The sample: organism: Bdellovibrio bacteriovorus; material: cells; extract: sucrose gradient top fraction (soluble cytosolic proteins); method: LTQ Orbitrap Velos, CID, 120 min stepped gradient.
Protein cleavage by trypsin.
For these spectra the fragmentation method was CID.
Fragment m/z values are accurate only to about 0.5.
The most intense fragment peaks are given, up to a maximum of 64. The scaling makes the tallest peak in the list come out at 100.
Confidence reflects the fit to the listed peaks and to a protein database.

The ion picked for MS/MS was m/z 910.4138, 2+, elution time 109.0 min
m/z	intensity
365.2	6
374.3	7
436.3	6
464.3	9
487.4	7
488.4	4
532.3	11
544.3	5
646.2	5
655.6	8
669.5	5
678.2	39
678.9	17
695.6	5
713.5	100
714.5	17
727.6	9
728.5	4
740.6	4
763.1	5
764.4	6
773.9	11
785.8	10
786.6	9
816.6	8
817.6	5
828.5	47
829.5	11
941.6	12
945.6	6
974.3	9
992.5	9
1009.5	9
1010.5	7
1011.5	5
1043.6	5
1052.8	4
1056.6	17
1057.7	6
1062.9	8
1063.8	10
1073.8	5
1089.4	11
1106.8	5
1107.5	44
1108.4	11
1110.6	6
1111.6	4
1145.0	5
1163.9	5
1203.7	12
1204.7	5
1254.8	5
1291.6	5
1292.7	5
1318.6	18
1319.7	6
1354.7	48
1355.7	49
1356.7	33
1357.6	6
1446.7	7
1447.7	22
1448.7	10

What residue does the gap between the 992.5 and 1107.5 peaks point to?
Delta = 115.0; match: aspartate (D) (residue mass 115.0).

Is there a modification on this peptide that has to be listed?
Yes; oxidation on M7.

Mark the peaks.
374.3 [y3], 487.4 [y4], 695.6 [y6-H2O], 713.5 [y6], 714.5 [y6 M+1], 764.4 [b7], 773.9 [y13++], 828.5 [y7], 829.5 [y7 M+1], 941.6 [y8], 974.3 [b9-H2O], 992.5 [b9], 1056.6 [y9], 1057.7 [y9 M+1], 1089.4 [b10-H2O], 1107.5 [b10], 1108.4 [b10 M+1], 1203.7 [y10], 1204.7 [y10 M+1], 1318.6 [y11], 1319.7 [y11 M+1], 1446.7 [b13], 1447.7 [y12], 1448.7 [y12 M+1]

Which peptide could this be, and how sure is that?
1. GESVEDM[Oxidation]DLDPELNLK - confident, 99%

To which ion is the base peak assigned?
The annotation at m/z 713.5 is y6, which stands for the last 6 residues (PELNLK), charge 1+.

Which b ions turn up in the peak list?
b7, b9, b10 and b13.